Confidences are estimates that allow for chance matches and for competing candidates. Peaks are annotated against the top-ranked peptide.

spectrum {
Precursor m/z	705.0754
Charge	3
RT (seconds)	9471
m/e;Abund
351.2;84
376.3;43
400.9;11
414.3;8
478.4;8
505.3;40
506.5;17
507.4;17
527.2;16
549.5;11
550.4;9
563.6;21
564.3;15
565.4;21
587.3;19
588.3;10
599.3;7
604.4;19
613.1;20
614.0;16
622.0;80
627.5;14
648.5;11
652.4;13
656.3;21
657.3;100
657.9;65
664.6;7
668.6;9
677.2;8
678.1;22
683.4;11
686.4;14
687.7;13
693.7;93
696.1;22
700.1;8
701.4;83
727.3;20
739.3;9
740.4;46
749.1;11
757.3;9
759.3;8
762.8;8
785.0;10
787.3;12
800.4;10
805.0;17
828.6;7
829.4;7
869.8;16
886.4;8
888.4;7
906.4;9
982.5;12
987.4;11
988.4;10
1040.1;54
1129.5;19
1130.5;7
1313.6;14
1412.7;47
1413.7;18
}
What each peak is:
m/z 376.3: y1 +K[TMT6plex]
m/z 505.3: y2 +E
m/z 604.4: y3 +V
m/z 701.4: y4 +P
m/z 351.2: y4++
m/z 800.4: y5 +V
m/z 400.9: y5++
m/z 693.7: y11++
m/z 414.3: b4
m/z 527.2: b5 +L
m/z 656.3: b6 +E
m/z 727.3: b7 +A
m/z 982.5: b10 +SPA
m/z 1129.5: b11 +F
m/z 565.4: b11++
m/z 622.0: b12++ +L
m/z 1313.6: b13 +A
m/z 657.3: b13++
m/z 1412.7: b14 +V
m/z 805.0: b16++ +PV
m/z 869.8: b17++ +E
m/z 587.3: y3-NH3
m/z 683.4: y4-H2O
m/z 785.0: y13-H2O++
m/z 648.5: b13-H2O++
m/z 588.3: y3-NH3 isotope
m/z 1130.5: b11 isotope
m/z 1413.7: b14 isotope
Top hit: VSVQLEASPAFLAVPVEK[TMT6plex] - 0.99
Mods: a TMT 6/10/11-plex tag on K18; Chemical formula: C95[13C]4H162N21[15N]O28; Precursor error: +0.5 ppm; Bond coverage: 12 of 17; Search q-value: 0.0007; Organism: Homo sapiens; Order not shown by the fragments: V1-Q4, S8-A10

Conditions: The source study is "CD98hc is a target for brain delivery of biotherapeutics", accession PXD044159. Source organism: Homo sapiens. Proteins were proteolysed with trypsin. The peptide ions were fragmented by CID; the mass spectrometer was Orbitrap Fusion. Fragment tolerance: 0.5 m/z.